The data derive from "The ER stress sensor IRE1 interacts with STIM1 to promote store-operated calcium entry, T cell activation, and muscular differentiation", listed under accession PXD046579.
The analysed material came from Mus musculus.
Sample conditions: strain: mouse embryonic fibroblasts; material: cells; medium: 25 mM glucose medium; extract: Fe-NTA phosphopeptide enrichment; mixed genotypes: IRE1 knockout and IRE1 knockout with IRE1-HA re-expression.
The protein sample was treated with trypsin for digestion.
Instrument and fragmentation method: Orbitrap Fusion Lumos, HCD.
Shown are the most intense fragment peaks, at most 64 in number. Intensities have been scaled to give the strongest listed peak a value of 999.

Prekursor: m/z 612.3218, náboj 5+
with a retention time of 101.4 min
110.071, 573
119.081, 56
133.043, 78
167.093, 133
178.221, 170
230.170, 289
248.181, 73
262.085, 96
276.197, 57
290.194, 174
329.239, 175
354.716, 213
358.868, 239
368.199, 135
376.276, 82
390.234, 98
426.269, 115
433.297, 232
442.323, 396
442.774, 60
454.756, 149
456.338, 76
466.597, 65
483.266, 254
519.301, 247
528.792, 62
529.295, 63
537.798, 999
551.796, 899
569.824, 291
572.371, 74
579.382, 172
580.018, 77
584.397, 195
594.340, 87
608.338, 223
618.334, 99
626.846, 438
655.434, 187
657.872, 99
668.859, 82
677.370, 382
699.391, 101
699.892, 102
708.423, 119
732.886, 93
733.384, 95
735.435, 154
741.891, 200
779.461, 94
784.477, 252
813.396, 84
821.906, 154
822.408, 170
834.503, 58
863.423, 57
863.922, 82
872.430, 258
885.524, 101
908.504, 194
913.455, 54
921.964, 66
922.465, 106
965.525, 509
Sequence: (tmt)-VLHEAEGHIVTC(cam)ETNTGEVYRGK(tmt)
Confidence: 99%
Calculated mass: 3056.5755 Da; Bond coverage: 19 of 22; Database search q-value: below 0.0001; Taxon: Mus musculus; Precursor neutral mass: 3056.573 Da
Ions assigned:
551.796	b_8²⁺
110.071	imm. H
965.525	b_7
626.846	y_9²⁺
442.323	b_2
677.370	y_10²⁺
569.824	y_8²⁺
230.170	intact tag
872.430	y_13²⁺
483.266	b_7²⁺
519.301	y_7²⁺
433.297	y_2
608.338	b_9²⁺
354.716	b_4²⁺
741.891	y_11²⁺
908.504	b_6
329.239	b_1
290.194	b_3²⁺
579.382	b_3
822.408	y_12²⁺ M+1
735.435	y_4-NH3
821.906	y_12²⁺
454.756	b_6²⁺
368.199	b_8³⁺
708.423	b_4
426.269	y_5²⁺
922.465	y_14²⁺ M+1
699.892	b_11-H2O²⁺ M+1
699.391	b_11-H2O²⁺
657.872	b_10²⁺
618.334	y_9-NH3²⁺
390.234	b_5²⁺
262.085	int. TC(cam)
733.384	y_11-NH3²⁺
779.461	b_5
732.886	y_11-H2O²⁺
813.396	y_12-NH3²⁺
376.276	y_1
668.859	y_10-NH3²⁺
863.922	y_13-NH3²⁺
133.043	imm. C(cam)
572.371	y_3-NH3
921.964	y_14²⁺
834.503	y_5-NH3
863.423	y_13-H2O²⁺
913.455	y_14-NH3²⁺